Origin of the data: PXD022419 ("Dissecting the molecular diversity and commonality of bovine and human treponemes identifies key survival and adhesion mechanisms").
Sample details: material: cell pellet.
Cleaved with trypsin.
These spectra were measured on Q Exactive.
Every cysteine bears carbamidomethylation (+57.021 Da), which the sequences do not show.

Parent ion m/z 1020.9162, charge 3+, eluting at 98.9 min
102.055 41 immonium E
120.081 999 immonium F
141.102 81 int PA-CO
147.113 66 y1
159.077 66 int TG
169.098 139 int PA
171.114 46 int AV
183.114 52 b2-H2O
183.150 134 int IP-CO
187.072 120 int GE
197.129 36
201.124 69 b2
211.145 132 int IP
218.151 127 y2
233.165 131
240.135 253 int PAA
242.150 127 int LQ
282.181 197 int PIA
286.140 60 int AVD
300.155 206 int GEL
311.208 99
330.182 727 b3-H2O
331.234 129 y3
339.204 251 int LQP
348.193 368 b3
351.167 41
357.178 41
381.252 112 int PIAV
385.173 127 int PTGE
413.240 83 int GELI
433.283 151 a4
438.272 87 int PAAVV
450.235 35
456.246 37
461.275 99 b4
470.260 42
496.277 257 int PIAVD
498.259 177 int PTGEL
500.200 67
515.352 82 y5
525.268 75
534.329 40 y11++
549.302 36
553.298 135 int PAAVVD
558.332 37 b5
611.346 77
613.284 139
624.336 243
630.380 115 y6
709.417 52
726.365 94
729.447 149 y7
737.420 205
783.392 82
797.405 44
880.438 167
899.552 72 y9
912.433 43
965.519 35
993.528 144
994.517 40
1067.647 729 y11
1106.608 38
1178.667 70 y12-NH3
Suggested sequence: LSFIPIAVDPTGELIGELQPAAVVDAIIAK
Chance of being right: 90%
Molecular formula: C142H234N32O42
Cleavages seen: 12 of 29
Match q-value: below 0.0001
From protein: YqeB family selenium-dependent molybdenum hydroxylase system protein (HMPREF9195_00948, A0AA87NR25)
Precursor neutral mass: 3059.727 Da
Order not shown by the fragments: L1-S2, I6-Q19, P20-A21, A22-V23, A26-I27